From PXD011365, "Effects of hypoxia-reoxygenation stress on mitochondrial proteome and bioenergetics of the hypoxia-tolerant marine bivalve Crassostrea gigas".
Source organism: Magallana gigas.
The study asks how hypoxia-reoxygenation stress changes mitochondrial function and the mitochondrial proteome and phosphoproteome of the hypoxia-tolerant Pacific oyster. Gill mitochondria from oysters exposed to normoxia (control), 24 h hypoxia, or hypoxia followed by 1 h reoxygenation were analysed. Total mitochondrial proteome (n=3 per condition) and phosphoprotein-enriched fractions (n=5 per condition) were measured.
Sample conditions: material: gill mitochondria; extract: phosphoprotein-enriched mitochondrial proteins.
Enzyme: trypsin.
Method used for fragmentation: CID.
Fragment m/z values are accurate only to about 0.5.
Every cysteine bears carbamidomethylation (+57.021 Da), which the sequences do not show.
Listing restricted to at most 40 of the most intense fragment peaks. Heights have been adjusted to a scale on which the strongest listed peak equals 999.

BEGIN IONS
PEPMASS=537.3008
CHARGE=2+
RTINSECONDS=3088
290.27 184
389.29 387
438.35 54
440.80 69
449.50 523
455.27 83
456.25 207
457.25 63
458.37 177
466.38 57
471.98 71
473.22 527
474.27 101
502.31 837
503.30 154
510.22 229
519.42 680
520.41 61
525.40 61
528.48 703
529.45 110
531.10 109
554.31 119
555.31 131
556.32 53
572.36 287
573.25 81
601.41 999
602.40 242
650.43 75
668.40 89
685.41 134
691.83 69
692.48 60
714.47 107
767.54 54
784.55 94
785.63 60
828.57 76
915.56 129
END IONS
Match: ASSNLVIVDR (0.99)
Modifications: none; Elemental formula: C45H80N14O16; Mass error: -0.6 ppm; Backbone bonds with an ion: 7 of 9; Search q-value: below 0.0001; Observed mass: 1072.587 Da
Annotation:
  290.27 y(2)
  389.29 y(3)
  455.27 b(5)-H2O
  456.25 b(5)-NH3
  457.25 b(5)-NH3 isotope
  458.37 y(8)^2+
  473.22 b(5)
  474.27 b(5) isotope
  502.31 y(4)
  503.30 y(4) isotope
  528.48 p-H2O^2+
  554.31 b(6)-H2O
  555.31 b(6)-NH3
  556.32 b(6)-NH3 isotope
  572.36 b(6)
  573.25 b(6) isotope
  601.41 y(5)
  602.40 y(5) isotope
  668.40 b(7)-NH3
  685.41 b(7)
  714.47 y(6)
  767.54 b(8)-NH3
  784.55 b(8)
  785.63 b(8) isotope
  828.57 y(7)
  915.56 y(8)